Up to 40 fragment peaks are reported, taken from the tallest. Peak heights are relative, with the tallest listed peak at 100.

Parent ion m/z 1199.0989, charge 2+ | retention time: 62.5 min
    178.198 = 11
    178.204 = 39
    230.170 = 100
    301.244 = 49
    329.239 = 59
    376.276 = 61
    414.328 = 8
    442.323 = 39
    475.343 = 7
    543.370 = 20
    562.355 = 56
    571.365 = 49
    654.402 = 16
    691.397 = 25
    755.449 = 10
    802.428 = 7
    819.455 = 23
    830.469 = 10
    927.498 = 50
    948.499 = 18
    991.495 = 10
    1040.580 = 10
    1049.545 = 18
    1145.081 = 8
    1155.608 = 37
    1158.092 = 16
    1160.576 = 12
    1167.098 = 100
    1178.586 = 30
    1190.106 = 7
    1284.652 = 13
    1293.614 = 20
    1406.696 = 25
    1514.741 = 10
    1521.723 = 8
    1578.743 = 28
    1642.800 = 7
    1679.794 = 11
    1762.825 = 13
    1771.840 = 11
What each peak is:
| m/z | ion |
|---|---|
| 376.276 | y1 |
| 562.355 | y2 |
| 691.397 | y3 |
| 948.499 | y5 |
| 1049.545 | y6 |
| 1178.586 | y7 |
| 1293.614 | y8 |
| 1406.696 | y9 |
| 1521.723 | y10 |
| 1679.794 | y12 |
| 329.239 | b1 |
| 442.323 | b2 |
| 571.365 | b3 |
| 819.455 | b5 |
| 991.495 | b7 |
| 1578.743 | b12 |
| 802.428 | y4-17 |
| 1160.576 | y7-18 |
| 1762.825 | y13-64 |
| 654.402 | b4-64 |
| 755.449 | b5-64 |
| 927.498 | b7-64 |
| 1040.580 | b8-64 |
| 1155.608 | b9-64 |
| 1284.652 | b10-64 |
| 1514.741 | b12-64 |
| 1642.800 | b13-64 |
| 1771.840 | b14-64 |
| 301.244 | a1 |
| 414.328 | a2 |
| 543.370 | a3 |
| 1167.098 | prec-64^2 |
| 230.170 | whole tag |
Peptide call: [+229.1629]-VLEM[+15.9949]TGDIDETEQEWK[+229.1629]
Conf.: 99%
Modifications: a TMT 6/10/11-plex tag on the N-terminus, oxidation on M4 and a TMT 6/10/11-plex tag on K16; Formula: C98[13C]8H167N21[15N]2O37S; Calculated mass: 2396.1823 Da; Intensity explained: 91%; Bond coverage: 15 of 15; From protein: Cholinesterase (Bche, Q03311); Organism: Mus musculus; Measured neutral mass: 2396.183 Da

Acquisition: The biological material was derived from Mus musculus. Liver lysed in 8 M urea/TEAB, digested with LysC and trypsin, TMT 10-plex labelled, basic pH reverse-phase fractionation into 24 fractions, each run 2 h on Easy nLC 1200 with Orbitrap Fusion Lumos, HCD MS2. Proteolysis: trypsin. Acquisition details: instrument Orbitrap Fusion Lumos, fragmentation HCD.